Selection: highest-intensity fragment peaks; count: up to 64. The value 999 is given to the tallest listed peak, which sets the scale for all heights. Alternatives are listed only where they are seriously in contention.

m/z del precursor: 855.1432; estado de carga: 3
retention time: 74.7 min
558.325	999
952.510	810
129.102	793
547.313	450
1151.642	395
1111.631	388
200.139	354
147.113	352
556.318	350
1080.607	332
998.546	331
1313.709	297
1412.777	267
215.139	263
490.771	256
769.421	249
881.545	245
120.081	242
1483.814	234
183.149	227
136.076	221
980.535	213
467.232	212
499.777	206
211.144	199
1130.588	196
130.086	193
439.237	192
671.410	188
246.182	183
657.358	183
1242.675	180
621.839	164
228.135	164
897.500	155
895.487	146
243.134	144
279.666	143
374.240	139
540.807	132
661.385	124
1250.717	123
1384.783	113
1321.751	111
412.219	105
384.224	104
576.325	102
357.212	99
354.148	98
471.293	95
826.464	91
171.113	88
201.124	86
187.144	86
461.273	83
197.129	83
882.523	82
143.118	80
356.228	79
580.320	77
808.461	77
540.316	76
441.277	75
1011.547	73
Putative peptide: SAGIRPLMATLMAVAKGSFTSVQVK (prob. 0.99)
Modified residues: none; Chemical formula: C113H195N31O32S2; Calculated mass: 2562.4026 Da; Precursor error: +2.0 ppm; Stretches of unproven order: S1-M8, T20-V22
Fragment matches:
- 147.113: y1
- 246.182: y2
- 374.240: y3
- 661.385: y6
- 808.461: y7
- 895.487: y8
- 952.510: y9
- 1080.607: y10
- 540.807: y10²⁺
- 1151.642: y11
- 576.325: y11²⁺
- 1250.717: y12
- 1321.751: y13
- 826.464: b8
- 897.500: b9
- 998.546: b10
- 499.777: b10²⁺
- 1111.631: b11
- 556.318: b11²⁺
- 1242.675: b12
- 621.839: b12²⁺
- 1313.709: b13
- 657.358: b13²⁺
- 1412.777: b14
- 1483.814: b15
- 129.102: y1-H2O
- 130.086: y1-NH3
- 356.228: y3-H2O
- 357.212: y3-NH3
- 980.535: b10-H2O
- 490.771: b10-H2O²⁺
- 547.313: b11-H2O²⁺
- 1384.783: a14
- 143.118: internal-GI-CO
- 171.113: internal-GI
- 183.149: internal-PL-CO
- 187.144: internal-TL-CO
- 197.129: internal-TL-H2O
- 200.139: internal-AK
- 211.144: internal-PL
- 215.139: internal-TL
- 228.135: internal-VQ
- 120.081: F immonium

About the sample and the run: Enzymatic digestion was performed using trypsin. Spectra from Orbitrap Exploris 480, fragmentation method HCD.